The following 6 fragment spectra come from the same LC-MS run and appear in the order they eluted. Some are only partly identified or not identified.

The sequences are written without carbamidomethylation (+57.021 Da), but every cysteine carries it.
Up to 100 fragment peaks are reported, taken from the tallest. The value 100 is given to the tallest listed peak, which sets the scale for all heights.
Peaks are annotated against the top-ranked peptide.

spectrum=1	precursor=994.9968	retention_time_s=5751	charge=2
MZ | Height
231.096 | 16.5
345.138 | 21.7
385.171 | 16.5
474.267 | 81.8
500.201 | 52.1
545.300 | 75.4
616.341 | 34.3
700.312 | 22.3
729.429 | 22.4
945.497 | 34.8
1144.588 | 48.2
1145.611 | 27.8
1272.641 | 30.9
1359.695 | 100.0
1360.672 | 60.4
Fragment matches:
ion	m/z
y13	1359.695
y4	474.267
y5	545.300
b5-NH3	500.201
y11	1144.588
y9	945.497
y6	616.341
y12	1272.641
y7	729.429
b7-NH3	700.312
internal-TEN	345.138
internal-TE	231.096
b4-H2O	385.171
First choice: TATENLSQAQSELAAAQQK
Conf.: 90%
Mods: none | Theoretical neutral mass: 1987.9811 Da | Mass error: -1.0 ppm | Residues the ladder does not order: T1-L6, A9-Q10, S11-E12, A16-K19

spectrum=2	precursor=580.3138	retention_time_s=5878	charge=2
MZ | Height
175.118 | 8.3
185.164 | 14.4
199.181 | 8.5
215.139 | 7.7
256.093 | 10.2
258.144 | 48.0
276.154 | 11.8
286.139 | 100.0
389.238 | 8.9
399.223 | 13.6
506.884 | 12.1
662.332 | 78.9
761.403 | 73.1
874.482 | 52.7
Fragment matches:
ion	m/z
b3	286.139
y6	662.332
y7	761.403
y8	874.482
a3	258.144
b4	399.223
y2	276.154
y3	389.238
First choice: DGLLVGSEIEK
Conf.: 99%
Mods: none | Theoretical neutral mass: 1158.6132 Da | Mass error: -0.1 ppm | Residues the ladder does not order: D1-L3, G6-E8, E10-K11

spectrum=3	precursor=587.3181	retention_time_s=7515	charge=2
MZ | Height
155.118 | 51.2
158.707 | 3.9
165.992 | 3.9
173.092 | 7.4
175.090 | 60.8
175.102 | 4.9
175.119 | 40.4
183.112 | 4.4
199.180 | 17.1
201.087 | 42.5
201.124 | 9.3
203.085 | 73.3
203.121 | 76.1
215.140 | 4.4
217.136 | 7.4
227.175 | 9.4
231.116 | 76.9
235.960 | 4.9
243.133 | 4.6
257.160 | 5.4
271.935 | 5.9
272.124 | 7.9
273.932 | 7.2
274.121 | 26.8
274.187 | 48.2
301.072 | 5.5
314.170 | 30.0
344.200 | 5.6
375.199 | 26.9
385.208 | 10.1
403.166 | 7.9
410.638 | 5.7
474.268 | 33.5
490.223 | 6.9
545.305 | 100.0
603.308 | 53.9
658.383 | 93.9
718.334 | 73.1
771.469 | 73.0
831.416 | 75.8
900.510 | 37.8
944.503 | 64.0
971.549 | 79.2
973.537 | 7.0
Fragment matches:
ion	m/z
y5	545.305
y6	658.383
y9	971.549
b2	203.085
y7	771.469
a2	175.090
y2	274.187
internal-AE	201.087
y1	175.119
y8	900.510
y4	474.268
internal-AEL	314.170
b3	274.121
internal-LI-CO	199.180
internal-IAAE	385.208
internal-LI	227.175
internal-AAE	272.124
b4	403.166
internal-AE-CO	173.092
y2-NH3	257.160
internal-EL	243.133
internal-EL-CO	215.140
First choice: AMAELIAAEVR
Conf.: 99%
Mods: none | Theoretical neutral mass: 1172.6223 Da | Mass error: -0.6 ppm | Residues the ladder does not order: A1-M2, A8-E9

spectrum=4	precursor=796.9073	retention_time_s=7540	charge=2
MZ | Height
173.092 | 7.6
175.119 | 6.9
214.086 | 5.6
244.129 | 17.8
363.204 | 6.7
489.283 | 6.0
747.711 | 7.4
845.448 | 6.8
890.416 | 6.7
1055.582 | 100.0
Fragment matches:
ion	m/z
y9	1055.582
b3	244.129
b2	173.092
y1	175.119
y7	845.448
y4	489.283
First choice: TAAFM[Oxidation]PLQEVSINR
Conf.: 90%
Mods: oxidation on M5 | Theoretical neutral mass: 1591.8028 Da | Mass error: -1.7 ppm | Residues the ladder does not order: T1-A2, F4-M5, P6-L7, Q8-V10, S11-N13

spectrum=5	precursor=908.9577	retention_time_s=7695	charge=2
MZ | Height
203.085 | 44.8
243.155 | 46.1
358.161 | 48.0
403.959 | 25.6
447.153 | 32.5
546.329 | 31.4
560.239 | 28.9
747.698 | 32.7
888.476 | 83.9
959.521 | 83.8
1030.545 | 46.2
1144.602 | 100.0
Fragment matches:
ion	m/z
y12	1144.602
y9	888.476
y10	959.521
internal-IDE	358.161
y11	1030.545
b2	203.085
y5	546.329
b5	560.239
First choice: MAIDEINAAGGVEVDGKK
Conf.: 90%
Mods: none | Theoretical neutral mass: 1815.9037 Da | Mass error: -1.5 ppm | Residues the ladder does not order: M1-A2, I3-E5, G10-E13, V14-K18

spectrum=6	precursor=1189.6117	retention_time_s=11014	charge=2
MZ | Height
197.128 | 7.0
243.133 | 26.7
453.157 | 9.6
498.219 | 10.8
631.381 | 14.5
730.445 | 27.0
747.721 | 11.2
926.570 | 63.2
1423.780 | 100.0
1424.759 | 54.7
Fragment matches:
ion	m/z
y14	1423.780
y9	926.570
y7	730.445
b2	243.133
y6	631.381
internal-PGDDI	498.219
internal-PV	197.128
First choice: ELLSSYDFPGDDIPVVQVSGLK
Conf.: 60%

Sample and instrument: Two marine Synechococcus strains, an oceanic isolate (clade II) and a coastal isolate (clade CB5), were acclimated in semi-continuous triplicate cultures to iron-replete or iron-limited conditions at 27°C and 30°C to study how warming and iron limitation jointly shape physiology and the proteome. Proteomes were compared between temperature and iron treatments within each strain. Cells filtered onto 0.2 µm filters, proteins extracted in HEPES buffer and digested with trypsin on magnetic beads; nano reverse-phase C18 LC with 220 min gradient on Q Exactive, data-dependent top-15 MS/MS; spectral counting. Conditions of this sample: organism: Synechococcus sp; material: cells; medium: Aquil synthetic seawater. Protein cleavage by trypsin. The mass spectrometer was Q Exactive.